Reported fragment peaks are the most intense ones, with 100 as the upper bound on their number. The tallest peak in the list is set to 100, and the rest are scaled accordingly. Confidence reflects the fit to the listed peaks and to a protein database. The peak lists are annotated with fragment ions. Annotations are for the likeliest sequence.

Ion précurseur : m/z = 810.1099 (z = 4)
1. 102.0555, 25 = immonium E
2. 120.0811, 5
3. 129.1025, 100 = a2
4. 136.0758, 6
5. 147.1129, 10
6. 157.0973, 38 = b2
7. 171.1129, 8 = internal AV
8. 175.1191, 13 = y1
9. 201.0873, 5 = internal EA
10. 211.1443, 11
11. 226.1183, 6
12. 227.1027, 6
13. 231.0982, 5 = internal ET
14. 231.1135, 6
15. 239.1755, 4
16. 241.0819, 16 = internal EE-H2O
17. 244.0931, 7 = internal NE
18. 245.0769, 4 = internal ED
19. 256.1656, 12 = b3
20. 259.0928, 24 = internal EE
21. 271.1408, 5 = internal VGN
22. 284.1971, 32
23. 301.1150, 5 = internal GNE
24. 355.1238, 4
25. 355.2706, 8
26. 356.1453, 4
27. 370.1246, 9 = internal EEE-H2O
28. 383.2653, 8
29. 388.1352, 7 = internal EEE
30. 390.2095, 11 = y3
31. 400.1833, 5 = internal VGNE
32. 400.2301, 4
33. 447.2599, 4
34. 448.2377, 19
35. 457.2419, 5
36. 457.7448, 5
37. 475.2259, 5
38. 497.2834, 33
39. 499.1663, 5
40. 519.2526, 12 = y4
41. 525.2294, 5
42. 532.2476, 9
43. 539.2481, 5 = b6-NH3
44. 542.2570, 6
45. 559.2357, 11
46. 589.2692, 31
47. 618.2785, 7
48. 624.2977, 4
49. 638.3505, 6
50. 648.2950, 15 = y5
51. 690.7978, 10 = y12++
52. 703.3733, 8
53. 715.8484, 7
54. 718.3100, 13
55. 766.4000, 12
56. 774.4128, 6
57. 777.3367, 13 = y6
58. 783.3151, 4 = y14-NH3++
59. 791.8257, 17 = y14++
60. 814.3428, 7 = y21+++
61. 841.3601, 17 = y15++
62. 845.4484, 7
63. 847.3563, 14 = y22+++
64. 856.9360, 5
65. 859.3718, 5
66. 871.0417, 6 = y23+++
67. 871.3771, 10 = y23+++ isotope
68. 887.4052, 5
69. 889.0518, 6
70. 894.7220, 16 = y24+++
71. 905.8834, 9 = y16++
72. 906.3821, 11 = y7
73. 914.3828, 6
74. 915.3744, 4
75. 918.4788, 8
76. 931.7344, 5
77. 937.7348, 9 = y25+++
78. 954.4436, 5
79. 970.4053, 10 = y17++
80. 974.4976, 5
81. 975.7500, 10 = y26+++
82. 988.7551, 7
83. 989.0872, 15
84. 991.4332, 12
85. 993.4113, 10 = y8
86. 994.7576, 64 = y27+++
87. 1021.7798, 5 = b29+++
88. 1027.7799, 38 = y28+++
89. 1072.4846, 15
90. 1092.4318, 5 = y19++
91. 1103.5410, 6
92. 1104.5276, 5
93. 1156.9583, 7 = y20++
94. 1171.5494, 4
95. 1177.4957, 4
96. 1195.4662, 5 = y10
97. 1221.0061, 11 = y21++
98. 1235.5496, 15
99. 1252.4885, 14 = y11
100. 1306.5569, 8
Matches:
- GVVGNEAAVKEDEEEVSDKGSDSEEEETNR - almost certain, 99%
Calculated mass: 3236.4077 Da; Bond coverage: 24 of 29; Source protein: Translocation protein SEC63 homolog (SEC63, Q9UGP8); Residues: 554-583; Precursor neutral mass: 3236.410 Da; Order taken from the database: G1-V2, D12-E13, S17-D18, S21-D22, T28-N29

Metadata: Sample species: Homo sapiens. The sample: material: bladder tissue; method: LC-MS/MS, Q Exactive HF. Ions fragmented via HCD.